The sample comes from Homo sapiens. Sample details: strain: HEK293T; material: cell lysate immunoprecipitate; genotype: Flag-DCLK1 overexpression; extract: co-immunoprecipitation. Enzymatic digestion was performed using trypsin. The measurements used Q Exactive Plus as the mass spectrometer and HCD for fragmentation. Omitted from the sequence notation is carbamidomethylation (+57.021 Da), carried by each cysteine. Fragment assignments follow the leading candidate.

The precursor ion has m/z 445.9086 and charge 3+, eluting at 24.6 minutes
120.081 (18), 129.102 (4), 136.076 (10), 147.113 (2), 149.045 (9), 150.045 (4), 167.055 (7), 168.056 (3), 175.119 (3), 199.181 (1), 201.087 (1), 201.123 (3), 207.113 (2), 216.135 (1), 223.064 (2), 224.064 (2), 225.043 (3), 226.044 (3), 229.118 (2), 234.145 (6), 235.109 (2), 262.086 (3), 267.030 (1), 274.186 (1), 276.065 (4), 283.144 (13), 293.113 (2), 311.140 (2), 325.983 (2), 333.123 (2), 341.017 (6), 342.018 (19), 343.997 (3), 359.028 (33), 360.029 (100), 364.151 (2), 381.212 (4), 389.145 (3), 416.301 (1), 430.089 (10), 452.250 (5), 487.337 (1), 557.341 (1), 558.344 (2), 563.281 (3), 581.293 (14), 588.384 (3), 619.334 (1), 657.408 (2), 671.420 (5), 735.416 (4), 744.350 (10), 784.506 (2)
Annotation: 175.119 (y1) | 416.301 (y3) | 487.337 (y4) | 581.293 (b10²⁺) | 588.384 (y5) | 671.420 (y6-CH4SO) | 735.416 (y6) | 784.506 (y7-CH4SO)
Best match: VCDLIM[+15.9949]TAIKR, probability 90%
Modifications: oxidation on M6
Molecular formula: C56H102N16O17S2
Monoisotopic mass: 1334.7050 Da
Precursor error: -0.8 ppm
Explained intensity: 10%
Cleavages seen: 5 of 10
Protein: E3 ubiquitin-protein ligase HUWE1 (HUWE1, Q7Z6Z7)
Species: Homo sapiens
Order taken from the database: V1-I5, I9-K10